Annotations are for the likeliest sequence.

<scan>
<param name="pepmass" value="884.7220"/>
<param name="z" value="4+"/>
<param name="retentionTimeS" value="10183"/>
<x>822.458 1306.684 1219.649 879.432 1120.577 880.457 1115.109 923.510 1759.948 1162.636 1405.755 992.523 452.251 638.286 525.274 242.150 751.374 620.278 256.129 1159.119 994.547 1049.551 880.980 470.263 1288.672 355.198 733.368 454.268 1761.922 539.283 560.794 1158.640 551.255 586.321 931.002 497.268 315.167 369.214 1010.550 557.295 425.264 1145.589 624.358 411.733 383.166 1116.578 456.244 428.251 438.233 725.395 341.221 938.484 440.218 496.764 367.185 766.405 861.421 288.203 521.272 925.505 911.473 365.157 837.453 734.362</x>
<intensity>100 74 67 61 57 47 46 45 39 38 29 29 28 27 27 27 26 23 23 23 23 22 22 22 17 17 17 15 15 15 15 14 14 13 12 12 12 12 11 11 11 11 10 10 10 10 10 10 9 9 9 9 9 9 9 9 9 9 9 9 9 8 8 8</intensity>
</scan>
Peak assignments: 288.203 = y2, 425.264 = y3, 624.358 = y5, 725.395 = y6, 822.458 = y7, 411.733 = y7(2+), 923.510 = y8, 994.547 = y9, 1162.636 = y11, 1405.755 = y14, 1759.948 = y18, 931.002 = y19(2+), 1158.640 = y24(2+), 383.166 = b4, 551.255 = b6, 638.286 = b7, 751.374 = b8, 879.432 = b9, 440.218 = b9(2+), 992.523 = b10, 496.764 = b10(2+), 1049.551 = b11, 525.274 = b11(2+), 1120.577 = b12, 560.794 = b12(2+), 1219.649 = b13, 1306.684 = b14, 1115.109 = b24(2+), 365.157 = b4-H2O, 620.278 = b7-H2O, 733.368 = b8-H2O, 367.185 = b8-H2O(2+), 861.421 = b9-H2O, 1288.672 = b14-H2O, 242.150 = int. LQ, 256.129 = int. SPA, 315.167 = int. GAVS, 341.221 = int. LGAV, 355.198 = int. AVSP, 369.214 = int. PASL, 438.233 = int. PAATP, 454.268 = int. PTGVV, 470.263 = int. PGTLT, 539.283 = int. PAATPT, 497.268 = b10(2+)+i
Proposed peptide: AHSSPASLQLGAVSPGTLTPTGVVSGPAATPTAQHLR selected as M+1 (0.90)
PTMs: none
Theoretical neutral mass: 3533.8590 Da
Bonds covered: 22 of 36
Residues the ladder does not order: A1-S4, P5-A6, P15-L18, P20-V23, S25-G26, P27-A28, A33-Q34, L36-R37

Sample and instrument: The sample was sourced from Homo sapiens. Recorded for this sample: material: cell line; strain: OVCAR3. enzyme=trypsin. For these spectra the fragmentation method was HCD.